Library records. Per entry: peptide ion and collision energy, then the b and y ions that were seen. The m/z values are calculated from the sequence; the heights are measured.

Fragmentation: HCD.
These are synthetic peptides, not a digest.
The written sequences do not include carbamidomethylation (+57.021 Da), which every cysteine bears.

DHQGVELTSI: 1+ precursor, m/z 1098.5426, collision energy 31
[253.093, 82%] b2,
[320.182, 2%] y3,
[381.152, 67%] b3,
[438.173, 58%] b4,
[537.242, 75%] b5,
[666.284, 100%] b6,
[779.368, 56%] b7,
[846.457, 7%] y8,
[880.416, 24%] b8,
[967.448, 8%] b9,
[983.516, 11%] y9

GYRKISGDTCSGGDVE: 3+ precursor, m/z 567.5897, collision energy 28
[148.060, 40%] y1,
[247.129, 6%] y2,
[377.193, 1%] b3,
[569.769, 4%] b10(2+),
[613.285, 6%] b11(2+),
[618.372, 2%] b5,
[641.796, 3%] b12(2+),
[670.307, 5%] b13(2+),
[727.820, 100%] b14(2+),
[777.354, 23%] b15(2+),
[877.453, 2%] b8

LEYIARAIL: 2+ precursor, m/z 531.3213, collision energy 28
[132.102, 8%] y1,
[243.134, 51%] b2,
[245.186, 2%] y2,
[373.713, 3%] b6(2+),
[406.197, 13%] b3,
[409.232, 9%] b7(2+),
[410.258, 6%] y7(2+),
[465.774, 3%] b8(2+),
[472.324, 5%] y4,
[543.361, 33%] y5,
[656.445, 29%] y6,
[746.420, 3%] b6,
[817.457, 19%] b7,
[819.509, 100%] y7,
[930.541, 12%] b8,
[948.551, 15%] y8

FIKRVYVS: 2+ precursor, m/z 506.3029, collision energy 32
[106.050, 7%] y1,
[205.118, 10%] y2,
[261.160, 10%] b2,
[376.227, 5%] y6(2+),
[404.247, 18%] b6(2+),
[432.769, 13%] y7(2+),
[453.782, 19%] b7(2+),
[545.356, 6%] b4,
[623.351, 10%] y5,
[644.424, 13%] b5,
[751.446, 100%] y6,
[807.488, 30%] b6,
[864.530, 20%] y7,
[906.556, 8%] b7

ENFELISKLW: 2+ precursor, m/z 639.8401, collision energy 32
[205.097, 100%] y1,
[244.093, 79%] b2,
[318.181, 41%] y2,
[391.161, 29%] b3,
[446.276, 26%] y3,
[520.204, 22%] b4,
[533.308, 79%] y4,
[633.288, 17%] b5,
[646.392, 60%] y5,
[759.476, 44%] y6,
[833.404, 5%] b7,
[888.519, 19%] y7,
[961.499, 9%] b8,
[1035.587, 16%] y8,
[1074.583, 15%] b9

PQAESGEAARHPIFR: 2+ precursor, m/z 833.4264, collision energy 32
[175.119, 97%] y1,
[226.119, 90%] b2,
[297.156, 36%] b3,
[322.187, 17%] y2,
[426.198, 32%] b4,
[484.283, 46%] y8(2+),
[532.324, 69%] y4,
[567.768, 20%] b11(2+),
[577.315, 18%] y10(2+),
[616.294, 23%] b12(2+),
[620.831, 100%] y11(2+),
[669.383, 71%] y5,
[672.836, 18%] b13(2+),
[699.294, 18%] b7,
[720.871, 28%] y13(2+),
[746.371, 17%] b14(2+),
[770.332, 15%] b8,
[784.900, 21%] y14(2+),
[967.558, 21%] y8,
[997.470, 47%] b10,
[1134.529, 38%] b11,
[1440.734, 12%] y13,
[1491.734, 53%] b14

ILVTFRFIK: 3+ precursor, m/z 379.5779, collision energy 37
[147.113, 28%] y1,
[227.175, 7%] b2,
[260.197, 6%] y2,
[406.245, 13%] y6(2+),
[407.265, 8%] y3,
[455.779, 4%] y7(2+),
[563.366, 10%] y4,
[710.435, 31%] y5,
[811.482, 100%] y6,
[910.551, 18%] y7

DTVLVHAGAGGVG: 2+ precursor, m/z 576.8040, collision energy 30
[175.108, 15%] y2,
[217.082, 37%] b2,
[316.150, 22%] b3,
[429.234, 10%] b4,
[488.246, 5%] y7,
[489.754, 8%] b11(2+),
[625.305, 23%] y8,
[724.374, 16%] y9,
[736.399, 8%] b7,
[793.420, 7%] b8,
[837.458, 27%] y10,
[864.457, 11%] b9,
[921.479, 11%] b10,
[936.526, 15%] y11,
[978.500, 100%] b11

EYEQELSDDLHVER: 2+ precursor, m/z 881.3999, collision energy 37
[175.119, 44%] y1,
[293.113, 35%] b2,
[304.162, 33%] y2,
[403.230, 39%] y3,
[422.156, 10%] b3,
[442.217, 2%] y7(2+),
[485.733, 4%] y8(2+),
[540.289, 43%] y4,
[542.275, 2%] y9(2+),
[550.214, 7%] b4,
[653.373, 98%] y5,
[679.257, 5%] b5,
[768.400, 64%] y6,
[792.341, 4%] b6,
[883.427, 30%] y7,
[970.459, 100%] y8,
[1083.543, 64%] y9,
[1212.585, 38%] y10,
[1340.644, 12%] y11,
[1469.687, 7%] y12

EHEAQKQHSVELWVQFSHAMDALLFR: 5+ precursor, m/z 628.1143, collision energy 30
[175.119, 19%] y1,
[218.139, 5%] y3(2+),
[267.109, 40%] b2,
[274.681, 3%] y4(2+),
[322.187, 43%] y2,
[396.151, 19%] b3,
[435.206, 5%] b11(3+),
[435.271, 81%] y3,
[467.188, 5%] b4,
[472.900, 3%] b12(3+),
[494.733, 3%] b8(2+),
[534.927, 12%] b13(3+),
[537.282, 33%] y9(2+),
[548.355, 22%] y4,
[574.292, 3%] y14(3+),
[580.798, 28%] y10(2+),
[587.784, 10%] b10(2+),
[595.247, 7%] b5,
[619.393, 29%] y5,
[652.305, 50%] b11(2+),
[654.332, 60%] y11(2+),
[708.847, 100%] b12(2+),
[718.361, 64%] y12(2+),
[723.342, 7%] b6,
[734.420, 22%] y6,
[758.035, 3%] b19(3+),
[767.895, 59%] y13(2+),
[801.887, 43%] b13(2+),
[840.057, 14%] b21(3+),
[851.401, 10%] b7,
[860.935, 9%] y14(2+),
[863.736, 3%] b22(3+),
[865.460, 29%] y7,
[936.497, 38%] y8,
[988.460, 3%] b8,
[1073.556, 10%] y9,
[1160.588, 10%] y10,
[1307.656, 5%] y11